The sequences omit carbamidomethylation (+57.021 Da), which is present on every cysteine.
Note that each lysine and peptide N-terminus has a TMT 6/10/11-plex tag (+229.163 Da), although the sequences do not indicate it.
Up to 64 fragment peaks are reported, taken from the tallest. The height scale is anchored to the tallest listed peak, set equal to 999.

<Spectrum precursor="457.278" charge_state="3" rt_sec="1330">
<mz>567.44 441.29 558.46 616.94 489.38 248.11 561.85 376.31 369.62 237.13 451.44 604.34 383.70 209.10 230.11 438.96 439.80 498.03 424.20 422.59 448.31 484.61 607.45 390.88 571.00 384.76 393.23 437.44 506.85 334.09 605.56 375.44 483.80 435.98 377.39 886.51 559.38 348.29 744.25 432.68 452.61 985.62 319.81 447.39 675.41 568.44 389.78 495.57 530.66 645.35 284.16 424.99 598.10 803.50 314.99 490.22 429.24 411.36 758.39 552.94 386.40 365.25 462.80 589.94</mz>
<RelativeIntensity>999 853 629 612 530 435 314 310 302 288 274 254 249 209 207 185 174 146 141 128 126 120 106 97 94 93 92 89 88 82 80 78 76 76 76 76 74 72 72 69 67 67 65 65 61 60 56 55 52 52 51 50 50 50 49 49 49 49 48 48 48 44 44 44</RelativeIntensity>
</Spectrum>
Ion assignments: y1 +K 376.31, y2 +L 489.38, y3 +D 604.34, y4 +A 675.41, y5 +Q 803.50, b3 +HVT 567.44, b4²⁺ +Q 348.29, b5²⁺ +A 383.70, b6²⁺ +D 441.29, b7²⁺ +L 498.03, y5-H2O²⁺ 393.23, b2-H2O 448.31, precursor-H2O³⁺ 451.44, y1+i 377.39, y2+i 490.22, b3+i 568.44
Peptide: HVTQADLK
Est. probability: 99%
Formula: C55[13C]8H106N14[15N]2O17; Calculated monoisotopic mass: 1368.8131 Da; Intensity explained: 41%; Taxon: Homo sapiens; Neutral mass: 1368.812 Da; Residues the ladder does not order: H1-T3

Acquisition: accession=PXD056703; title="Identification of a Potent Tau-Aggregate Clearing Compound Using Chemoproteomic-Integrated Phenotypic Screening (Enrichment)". Sample species: Homo sapiens. Experimental condition: strain: SH-SY5Y; material: cell lysate; extract: streptavidin enrichment of probe-labelled proteins. The digest was prepared with trypsin. Spectra from Orbitrap Fusion Lumos, fragmentation method CID. Expect fragment mass errors of up to 0.5 m/z.